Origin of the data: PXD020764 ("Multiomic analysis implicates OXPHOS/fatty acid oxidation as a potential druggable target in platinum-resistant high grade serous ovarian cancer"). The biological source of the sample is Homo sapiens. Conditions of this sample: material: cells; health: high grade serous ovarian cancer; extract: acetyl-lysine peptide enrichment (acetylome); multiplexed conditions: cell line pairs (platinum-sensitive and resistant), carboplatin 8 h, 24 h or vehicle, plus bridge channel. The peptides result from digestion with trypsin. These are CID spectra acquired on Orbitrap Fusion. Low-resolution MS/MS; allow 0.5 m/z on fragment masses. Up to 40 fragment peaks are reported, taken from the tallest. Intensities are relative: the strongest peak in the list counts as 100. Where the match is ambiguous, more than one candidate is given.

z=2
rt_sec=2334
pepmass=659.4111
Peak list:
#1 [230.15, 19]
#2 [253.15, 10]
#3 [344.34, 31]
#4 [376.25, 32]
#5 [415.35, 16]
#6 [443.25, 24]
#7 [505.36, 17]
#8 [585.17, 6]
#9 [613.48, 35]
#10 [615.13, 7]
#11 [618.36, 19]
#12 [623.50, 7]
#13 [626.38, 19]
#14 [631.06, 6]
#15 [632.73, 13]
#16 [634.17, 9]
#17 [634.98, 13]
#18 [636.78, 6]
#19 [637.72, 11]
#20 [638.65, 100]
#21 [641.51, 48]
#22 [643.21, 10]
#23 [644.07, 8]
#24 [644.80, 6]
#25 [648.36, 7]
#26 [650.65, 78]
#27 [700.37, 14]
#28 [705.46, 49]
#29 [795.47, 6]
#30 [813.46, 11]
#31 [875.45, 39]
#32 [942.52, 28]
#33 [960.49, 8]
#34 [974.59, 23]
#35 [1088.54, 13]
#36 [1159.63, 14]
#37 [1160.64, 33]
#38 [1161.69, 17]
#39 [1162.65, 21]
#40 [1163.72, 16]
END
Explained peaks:
344.34 b1
376.25 y1
415.35 a2
443.25 b2
505.36 y2
613.48 b3
618.36 y3
650.65 prec-H2O^2+
700.37 b4
705.46 y4
795.47 b5-H2O
813.46 b5
875.45 y5
942.52 b6
974.59 y6
Proposed sequence: (+229.16)-NVK(+42.01)SLEK(+229.16) [confident, 99%]
Modifications: a TMT 6/10/11-plex tag on the N-terminus, acetylation on K3 and a TMT 6/10/11-plex tag on K7 | Molecular formula: C53[13C]8H106N12[15N]2O17 | Calculated monoisotopic mass: 1316.8069 Da | Precursor mass error: +0.5 ppm | Backbone bonds with an ion: 6 of 6 | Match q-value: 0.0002 | Protein: Small ribosomal subunit protein uS10 (RPS20, P60866) | Taxon: Homo sapiens | Order not fixed by the main ion series: none